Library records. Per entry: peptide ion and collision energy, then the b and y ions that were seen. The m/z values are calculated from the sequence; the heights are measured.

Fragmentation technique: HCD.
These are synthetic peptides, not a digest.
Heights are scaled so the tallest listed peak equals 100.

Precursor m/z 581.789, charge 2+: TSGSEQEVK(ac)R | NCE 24
-----
175.119   31 = y1
189.087   55 = b2
246.108   8 = b3
333.140   21 = b4
345.224   65 = y2
351.201   6 = y5^2
415.722   8 = y6^2
444.293   60 = y3
459.238   16 = y7^2
462.183   18 = b5
487.749   62 = y8^2
531.265   37 = y9^2
573.336   59 = y4
590.242   14 = b6
701.394   86 = y5
719.284   14 = b7
818.353   13 = b8
830.437   55 = y6
917.469   35 = y7
974.490   100 = y8
988.458   8 = b9
1061.522   8 = y9
-----

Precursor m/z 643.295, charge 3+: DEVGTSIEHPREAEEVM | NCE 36
-----
150.058   46 = y1
245.077   100 = b2
249.127   11 = y2
344.145   10 = b3
401.167   3 = b4
549.256   3 = y9^2
670.319   2 = y11^2
675.818   1 = b12^2
711.336   1 = b13^2
713.835   4 = y12^2
764.359   3 = y13^2
775.858   3 = b14^2
792.870   13 = y14^2
831.373   3 = b8
840.379   8 = b15^2
842.404   8 = y15^2
863.393   2 = y7
960.445   21 = y8
968.432   1 = b9
1097.504   9 = y9
1226.547   6 = y10
-----

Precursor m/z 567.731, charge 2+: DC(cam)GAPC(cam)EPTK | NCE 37
-----
147.113   9 = y1
248.160   9 = y2
276.065   23 = b2
333.086   55 = b3
345.213   79 = y3
366.173   11 = y6^2
404.123   4 = b4
474.256   11 = y4
634.286   11 = y5
731.339   100 = y6
802.376   8 = y7
859.398   32 = y8
-----

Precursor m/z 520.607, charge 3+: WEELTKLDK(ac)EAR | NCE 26
-----
175.119   1 = y1
246.156   6 = y2
316.129   14 = b2
375.199   3 = y3
387.211   3 = y6^2
445.172   3 = b3
451.259   9 = y7^2
501.783   23 = y8^2
545.304   7 = y4
558.325   28 = y9^2
622.846   100 = y10^2
660.331   13 = y5
687.367   71 = y11^2
773.415   14 = y6
901.510   3 = y7
1002.558   3 = y8
-----

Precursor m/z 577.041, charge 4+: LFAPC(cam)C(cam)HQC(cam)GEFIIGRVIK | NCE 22
-----
147.113   1 = y1
261.160   25 = b2
332.197   8 = b3
572.388   2 = y5
626.304   2 = y15^3
658.655   61 = y16^3
682.334   85 = y17^3
682.655   100 = b17^3
685.472   2 = y6
731.357   15 = y18^3
987.479   1 = y16^2
-----